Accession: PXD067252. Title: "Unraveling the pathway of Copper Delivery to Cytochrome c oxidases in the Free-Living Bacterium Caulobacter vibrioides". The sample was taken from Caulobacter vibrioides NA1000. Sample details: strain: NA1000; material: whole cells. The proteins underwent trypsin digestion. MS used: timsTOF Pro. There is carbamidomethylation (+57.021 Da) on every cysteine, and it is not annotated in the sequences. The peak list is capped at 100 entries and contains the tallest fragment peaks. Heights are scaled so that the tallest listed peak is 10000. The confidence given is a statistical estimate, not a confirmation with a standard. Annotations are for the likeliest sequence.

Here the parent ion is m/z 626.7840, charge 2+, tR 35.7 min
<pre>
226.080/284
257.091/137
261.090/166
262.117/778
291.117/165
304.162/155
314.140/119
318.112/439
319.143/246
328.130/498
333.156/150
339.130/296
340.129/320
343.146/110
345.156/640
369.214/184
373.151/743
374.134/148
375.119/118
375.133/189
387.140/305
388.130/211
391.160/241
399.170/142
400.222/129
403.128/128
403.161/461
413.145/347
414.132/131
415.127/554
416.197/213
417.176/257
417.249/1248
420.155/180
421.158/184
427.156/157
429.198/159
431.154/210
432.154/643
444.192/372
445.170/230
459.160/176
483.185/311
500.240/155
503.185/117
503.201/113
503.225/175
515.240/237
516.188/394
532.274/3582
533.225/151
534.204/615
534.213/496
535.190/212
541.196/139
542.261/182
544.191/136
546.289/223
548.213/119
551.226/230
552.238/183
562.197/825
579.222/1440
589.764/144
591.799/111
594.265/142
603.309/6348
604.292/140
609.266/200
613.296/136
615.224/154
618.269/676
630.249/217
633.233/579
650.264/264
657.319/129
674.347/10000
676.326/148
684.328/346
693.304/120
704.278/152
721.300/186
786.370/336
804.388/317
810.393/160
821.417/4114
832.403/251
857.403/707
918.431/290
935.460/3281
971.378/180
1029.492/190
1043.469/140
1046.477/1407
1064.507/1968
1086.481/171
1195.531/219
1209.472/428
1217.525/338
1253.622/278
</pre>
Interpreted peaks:
674.347,y6
603.309,y5
821.417,y7
532.274,y4
935.460,y8
1064.507,y9
579.222,b5
1046.477,y9-H2O
417.249,y3
562.197,b5-NH3
262.117,internal-NF
373.151,internal-ENF-H2O
618.269,precursor-NH3 2+
432.154,b4
633.233,b6-NH3
415.127,b4-NH3
318.112,b3
804.388,y7-NH3
918.431,y8-NH3
650.264,b6
391.160,internal-ENF
515.240,y4-NH3
551.226,a5
1195.531,y10
375.133,internal-MEN
721.300,b7
261.090,internal-ME
429.198,internal-ADLE
304.162,y2
704.278,b7-NH3
333.156,internal-NFA
589.764,y10-NH3 2+
400.222,y3-NH3
657.319,y6-NH3
693.304,a7
Top candidate: GMENFAADLER 99%
Formula: C52H81N15O19S
Calculated mass: 1251.5554 Da
Mass error: -1.5 ppm
Matched intensity: 73%
Bonds covered: 9 of 10
Source protein: Poly(3-hydroxyalkanoate) polymerase (CCNA_01444, A0A0H3C9D4)
Protein positions: 265-275
Organism: Caulobacter vibrioides
Measured neutral mass: 1251.553 Da